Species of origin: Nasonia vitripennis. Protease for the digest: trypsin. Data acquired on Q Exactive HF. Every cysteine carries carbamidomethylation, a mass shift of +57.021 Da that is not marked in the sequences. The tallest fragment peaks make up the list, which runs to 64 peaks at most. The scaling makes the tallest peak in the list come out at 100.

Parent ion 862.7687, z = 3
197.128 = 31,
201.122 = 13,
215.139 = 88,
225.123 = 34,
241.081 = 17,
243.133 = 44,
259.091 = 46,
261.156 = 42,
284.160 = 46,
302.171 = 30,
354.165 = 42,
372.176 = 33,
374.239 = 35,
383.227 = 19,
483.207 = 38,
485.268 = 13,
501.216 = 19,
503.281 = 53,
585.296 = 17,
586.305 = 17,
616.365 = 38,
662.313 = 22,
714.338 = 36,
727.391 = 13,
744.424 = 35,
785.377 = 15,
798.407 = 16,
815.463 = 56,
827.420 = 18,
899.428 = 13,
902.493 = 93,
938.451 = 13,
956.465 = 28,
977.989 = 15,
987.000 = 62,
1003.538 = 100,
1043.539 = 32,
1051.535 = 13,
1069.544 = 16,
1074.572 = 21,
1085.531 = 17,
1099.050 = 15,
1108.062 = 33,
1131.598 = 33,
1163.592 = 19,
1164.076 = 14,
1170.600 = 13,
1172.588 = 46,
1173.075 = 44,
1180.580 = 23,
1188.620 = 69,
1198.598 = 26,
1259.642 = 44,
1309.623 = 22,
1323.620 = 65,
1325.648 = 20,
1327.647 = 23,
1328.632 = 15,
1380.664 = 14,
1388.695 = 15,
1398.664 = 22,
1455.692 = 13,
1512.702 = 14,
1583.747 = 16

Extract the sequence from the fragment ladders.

Neutral mass 2585.284 Da (precursor m/z 862.7687, 3+).

In the y series, reading runs from the C-terminus and begins at water plus a proton (19.018):
y2 261.156: +242.138 = a gap that could be E + L/I, or K + N
y3 374.239: +113.083 = L/I
y4 503.281: +129.042 = E
y5 616.365: +113.084 = L/I
y6 744.424: +128.059 = Q
y7 815.463: +71.039 = A
y8 902.493: +87.030 = S
y9 1003.538: +101.045 = T
y10 1074.572: +71.034 = A
y11 1131.598: +57.026 = G
y12 1188.620: +57.022 = G
y13 1259.642: +71.022 = A
y14 1388.695: +129.053 = E
MH+ exceeds the last y ion by 1197.60, corresponding to a gap, not read here

b ladder, read from the N-terminal end, beginning with a proton (1.007):
b2 243.133: +242.126 = a gap that could be E + L/I, or K + N
b3 372.176: +129.043 = E
b4 501.216: +129.040 = E
b? 956.465: +455.249 = a gap, not read here
b? 1069.544: +113.079 = L/I
b? 1198.598: +129.054 = E
b? 1327.647: +129.049 = E
b? 1398.664: +71.017 = A
b? 1455.692: +57.028 = G
b? 1512.702: +57.010 = G
b? 1583.747: +71.045 = A

These steps get as far as [242.126]EE[455.249]LEEAGGATSAQLEL[242.138], leaving the gaps open. L = Leu or Ile.

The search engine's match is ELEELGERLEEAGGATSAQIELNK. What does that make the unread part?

EL weighs 242.127, for the gap of 242.126.
LGER weighs 455.249, for the gap of 455.249.
NK weighs 242.138, for the gap of 242.138.
The peptide's calculated mass is 2585.282 Da.

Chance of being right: 0.99
Peaks accounted for:
- y2, 261.16
- y3, 374.24
- y4, 503.28
- y5, 616.37
- y6, 744.42
- y7, 815.46
- y8, 902.49
- y9, 1003.54
- y10, 1074.57
- y11, 1131.60
- y12, 1188.62
- y13, 1259.64
- y14, 1388.70
- y19²⁺, 987.00
- y20²⁺, 1043.54
- y21²⁺, 1108.06
- y22²⁺, 1172.59
- b2, 243.13
- b3, 372.18
- b4, 501.22
- b8, 956.47
- b9, 1069.54
- b10, 1198.60
- b11, 1327.65
- b12, 1398.66
- b13, 1455.69
- b14, 1512.70
- b15, 1583.75
- y4-H2O, 485.27
- y6-NH3, 727.39
- y12-H2O, 1170.60
- y12-NH3²⁺, 586.31
- y19-H2O²⁺, 977.99
- y21-H2O²⁺, 1099.05
- y22-NH3²⁺, 1164.08
- b2-H2O, 225.12
- b3-H2O, 354.17
- b4-H2O, 483.21
- b8-H2O, 938.45
- b9-H2O, 1051.54
- b10-H2O, 1180.58
- b11-H2O, 1309.62
- b12-H2O, 1380.66
- a2, 215.14
- int. EE-H2O, 241.08
- int. EE, 259.09